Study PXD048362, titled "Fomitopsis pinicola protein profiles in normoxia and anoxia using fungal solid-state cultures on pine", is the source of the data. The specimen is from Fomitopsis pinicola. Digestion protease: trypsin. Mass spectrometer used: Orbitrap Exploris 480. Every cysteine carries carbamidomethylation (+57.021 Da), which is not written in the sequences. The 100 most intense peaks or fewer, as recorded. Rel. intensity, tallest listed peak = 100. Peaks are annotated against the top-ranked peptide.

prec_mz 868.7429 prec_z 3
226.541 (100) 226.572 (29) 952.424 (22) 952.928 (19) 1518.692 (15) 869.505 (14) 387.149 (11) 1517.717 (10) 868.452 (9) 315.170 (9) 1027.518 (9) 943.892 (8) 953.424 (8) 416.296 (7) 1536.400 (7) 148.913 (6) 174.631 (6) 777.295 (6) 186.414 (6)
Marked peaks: 416.296 y3; 1027.518 y8; 1517.717 y12; 952.424 y16^2; 315.170 b4; 943.892 y16-NH3^2; 387.149 int PSDS; 952.928 y16^2 isotope; 953.424 y16^2 2nd isotope
Ranking:
1) GTGVVTSVPSDSPDDYTTYMDLRK [60%]
Neutral mass: 2603.207 Da